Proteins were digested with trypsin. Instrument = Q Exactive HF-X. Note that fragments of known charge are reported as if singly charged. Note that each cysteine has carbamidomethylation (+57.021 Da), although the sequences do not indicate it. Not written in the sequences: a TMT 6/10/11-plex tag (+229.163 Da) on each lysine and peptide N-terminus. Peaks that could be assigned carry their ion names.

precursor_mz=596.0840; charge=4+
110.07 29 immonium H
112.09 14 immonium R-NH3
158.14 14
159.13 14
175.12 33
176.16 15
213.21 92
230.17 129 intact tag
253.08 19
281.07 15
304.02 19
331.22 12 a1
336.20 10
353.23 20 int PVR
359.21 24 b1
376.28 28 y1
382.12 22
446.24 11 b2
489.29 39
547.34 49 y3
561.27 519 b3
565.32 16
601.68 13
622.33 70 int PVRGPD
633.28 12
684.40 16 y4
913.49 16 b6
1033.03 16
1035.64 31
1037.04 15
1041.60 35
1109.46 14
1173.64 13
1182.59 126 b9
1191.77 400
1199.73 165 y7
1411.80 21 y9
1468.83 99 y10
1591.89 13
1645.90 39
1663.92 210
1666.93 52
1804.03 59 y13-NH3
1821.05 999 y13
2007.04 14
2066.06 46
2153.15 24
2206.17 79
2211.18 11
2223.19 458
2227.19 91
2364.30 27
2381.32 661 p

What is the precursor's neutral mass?
2380.307 Da; that is (m/z − 1.00728) times 4.

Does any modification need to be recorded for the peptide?
No.

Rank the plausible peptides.
ESDPVRGPDGKTHGNK (confident)

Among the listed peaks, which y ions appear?
y1, y3, y4, y7, y9, y10 and y13.

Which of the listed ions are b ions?
b1, b2, b3, b6 and b9.